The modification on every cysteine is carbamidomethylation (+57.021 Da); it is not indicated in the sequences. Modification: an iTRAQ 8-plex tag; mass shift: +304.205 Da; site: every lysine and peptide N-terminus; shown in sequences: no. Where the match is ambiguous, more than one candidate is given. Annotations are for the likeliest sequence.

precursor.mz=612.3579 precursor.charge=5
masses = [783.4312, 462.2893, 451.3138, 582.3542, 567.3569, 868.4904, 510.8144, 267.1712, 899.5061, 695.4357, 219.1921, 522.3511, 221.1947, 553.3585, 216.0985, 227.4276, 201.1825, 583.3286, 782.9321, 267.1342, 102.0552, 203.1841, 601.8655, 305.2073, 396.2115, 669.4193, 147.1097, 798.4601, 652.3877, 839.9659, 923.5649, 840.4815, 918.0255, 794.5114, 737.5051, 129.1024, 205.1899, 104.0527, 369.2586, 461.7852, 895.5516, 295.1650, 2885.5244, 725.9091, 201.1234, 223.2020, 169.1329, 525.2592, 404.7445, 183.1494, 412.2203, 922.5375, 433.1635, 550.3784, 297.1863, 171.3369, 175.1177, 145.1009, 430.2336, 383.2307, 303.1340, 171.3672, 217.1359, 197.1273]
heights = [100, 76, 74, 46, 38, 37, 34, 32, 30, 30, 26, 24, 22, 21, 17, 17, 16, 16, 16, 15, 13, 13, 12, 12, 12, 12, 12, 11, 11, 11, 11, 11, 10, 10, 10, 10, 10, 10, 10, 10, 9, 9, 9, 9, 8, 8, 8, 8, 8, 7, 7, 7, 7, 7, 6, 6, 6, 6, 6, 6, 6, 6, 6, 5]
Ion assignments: 451.3138 [y(1) +K], 582.3542 [y(2) +M], 695.4357 [y(3) +L], 794.5114 [y(4) +V], 895.5516 [y(5) +T], 737.5051 [b(1) +K], 369.2586 [b(1)++], 923.5649 [b(3) +GE], 462.2893 [b(3)++], 510.8144 [b(4)++ +P], 567.3569 [b(5)++ +I], 725.9091 [b(8)++ +STE], 783.4312 [b(9)++ +D], 839.9659 [b(10)++ +L], 868.4904 [b(11)++ +G], 918.0255 [b(12)++ +V], 601.8655 [b(6)-H2O++], 652.3877 [b(7)-H2O++], 201.1234 [IS internal], 102.0552 [immonium E], 104.0527 [immonium M]
Best match: KGEPISTEDLGVSGALTVLMK
Confidence: near certain
Molecular formula: C114[13C]21H233N32[15N]3O41S
Calculated mass: 3056.7560 Da
Precursor mass error: -0.9 ppm
Explained intensity: 53%
Bond coverage: 14 of 20
Precursor neutral mass: 3056.753 Da
Order not shown by the fragments: G2-E3, S6-E8, S13-L16

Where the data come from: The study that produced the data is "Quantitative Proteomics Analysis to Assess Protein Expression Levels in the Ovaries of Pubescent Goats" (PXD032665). This one is from Capra hircus. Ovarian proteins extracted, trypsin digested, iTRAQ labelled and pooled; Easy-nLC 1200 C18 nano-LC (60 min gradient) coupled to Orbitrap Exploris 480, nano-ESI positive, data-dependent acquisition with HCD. Experimental condition: strain: Anhui white goat; material: ovary; itraq mix: prepubertal and pubertal ovaries. The protein sample was treated with trypsin for digestion.